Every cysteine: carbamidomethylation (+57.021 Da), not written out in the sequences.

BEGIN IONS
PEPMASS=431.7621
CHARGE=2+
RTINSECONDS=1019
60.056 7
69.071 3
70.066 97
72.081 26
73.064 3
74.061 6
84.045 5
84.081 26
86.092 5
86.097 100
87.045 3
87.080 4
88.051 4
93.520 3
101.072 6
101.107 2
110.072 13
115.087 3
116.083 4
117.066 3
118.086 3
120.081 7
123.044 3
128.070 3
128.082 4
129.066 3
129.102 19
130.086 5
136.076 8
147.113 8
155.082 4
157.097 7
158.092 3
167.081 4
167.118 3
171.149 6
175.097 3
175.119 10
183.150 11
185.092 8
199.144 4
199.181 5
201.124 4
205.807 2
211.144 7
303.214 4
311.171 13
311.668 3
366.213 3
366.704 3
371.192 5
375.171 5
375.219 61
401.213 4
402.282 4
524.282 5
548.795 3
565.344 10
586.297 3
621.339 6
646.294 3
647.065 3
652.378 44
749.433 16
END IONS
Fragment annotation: Imm-L/I (86.097), Imm-P (70.066), y6 2+ (375.219), y5 (652.378), Imm-K-NH3 (84.081), Imm-V (72.081), y1-H2O (129.102), y6 (749.433), a2 (183.150), y4 (565.344), internal PS (185.092), Imm-Y (136.076), y1 (147.113), b2 (211.144), internal PS-CO (157.097), y1-NH3 (130.086), y2 (303.214), y3 (402.282), internal PS-H2O (167.081), y6-NH3 2+ (366.704), y6-H2O 2+ (366.213), Imm-K (101.107)
Top candidate: LPSYVRK
Probability: 0.99
Modified residues: none
Precursor mass error: +2.8 ppm
Cleavages seen: 6 of 6
Protein's organism: Anaerostipes caccae
Measured neutral mass: 861.510 Da

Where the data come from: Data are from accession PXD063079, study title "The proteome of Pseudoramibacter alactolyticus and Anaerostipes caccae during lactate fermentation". Species listed for the study: Anaerostipes caccae and Pseudoramibacter alactolyticus. Conditions of this sample: material: cells; time: mid-exponential phase. Cleaved with trypsin. MS instrument: Q Exactive | fragmentation: HCD.